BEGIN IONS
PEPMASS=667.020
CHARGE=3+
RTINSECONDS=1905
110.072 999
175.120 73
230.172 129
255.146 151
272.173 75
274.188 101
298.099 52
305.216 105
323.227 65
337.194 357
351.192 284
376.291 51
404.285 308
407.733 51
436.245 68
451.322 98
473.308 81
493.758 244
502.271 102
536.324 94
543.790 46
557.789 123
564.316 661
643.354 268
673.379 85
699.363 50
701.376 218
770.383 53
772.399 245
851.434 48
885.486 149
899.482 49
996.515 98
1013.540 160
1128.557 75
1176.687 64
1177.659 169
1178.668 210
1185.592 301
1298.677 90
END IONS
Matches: {"(+304.21)-VC(+57.02)HLGDQLEGVNTPR": 0.99}
PTMs: a TMTpro tag on the N-terminus and carbamidomethylation on C2
Formula: C78[13C]7H140N24[15N]2O27S
Theoretical neutral mass: 1998.0277 Da
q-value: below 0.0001
Taxon: Mus musculus
Neutral mass: 1998.038 Da
Residues the ladder does not order: G10-T13
Labelled peaks:
110.072 imm. H
175.120 y1
255.146 y2-NH3
272.173 y2
298.099 int(C(+57.02)H)
305.216 whole tag
351.192 b3++
376.291 a1
404.285 b1
407.733 b4++
436.245 b5++
493.758 b6++
536.324 a2
557.789 b7++
564.316 b2
643.354 y6
673.379 a3
701.376 b3
772.399 y7
885.486 y8
996.515 y9-NH3
1013.540 y9
1185.592 y11
1298.677 y12

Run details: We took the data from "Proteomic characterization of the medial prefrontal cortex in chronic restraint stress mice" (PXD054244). The sample comes from Mus musculus. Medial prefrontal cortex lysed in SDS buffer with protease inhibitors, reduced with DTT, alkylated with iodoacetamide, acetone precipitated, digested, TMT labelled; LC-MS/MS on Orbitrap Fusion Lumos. The sample: material: medial prefrontal cortex. enzyme=trypsin. Analysis was carried out on Orbitrap Fusion Lumos.